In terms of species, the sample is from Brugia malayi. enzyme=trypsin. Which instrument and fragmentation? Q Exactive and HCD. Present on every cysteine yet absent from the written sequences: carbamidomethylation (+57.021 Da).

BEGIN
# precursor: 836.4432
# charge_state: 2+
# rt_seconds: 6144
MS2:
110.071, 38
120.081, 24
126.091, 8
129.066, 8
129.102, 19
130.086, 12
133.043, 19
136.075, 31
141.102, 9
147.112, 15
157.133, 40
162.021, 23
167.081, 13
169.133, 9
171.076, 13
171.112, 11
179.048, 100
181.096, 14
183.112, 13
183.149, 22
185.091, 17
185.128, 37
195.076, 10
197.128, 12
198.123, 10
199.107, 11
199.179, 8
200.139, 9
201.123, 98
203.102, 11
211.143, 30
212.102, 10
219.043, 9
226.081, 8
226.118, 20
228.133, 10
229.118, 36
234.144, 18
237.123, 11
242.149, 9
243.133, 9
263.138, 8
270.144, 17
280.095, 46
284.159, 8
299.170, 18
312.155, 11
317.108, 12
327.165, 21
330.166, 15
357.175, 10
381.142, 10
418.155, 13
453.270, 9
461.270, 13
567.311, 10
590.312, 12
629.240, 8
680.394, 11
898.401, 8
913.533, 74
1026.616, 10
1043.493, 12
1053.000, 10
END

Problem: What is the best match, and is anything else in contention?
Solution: DLTSNDLPLLENISK [0.99]

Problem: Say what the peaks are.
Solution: y1-H2O (129.102); y1-NH3 (130.086); y1 (147.112); a2 (201.123); b2 (229.118); y2 (234.144); b3-H2O (312.155); int. SND (317.108); b3 (330.166); int. LEN (357.175); int. TSND (418.155); int. PLLE (453.270); y4 (461.270); int. PLLEN (567.311); y5 (590.312); b6-NH3 (629.240); int. PLLENI (680.394); y8 (913.533); y9 (1026.616)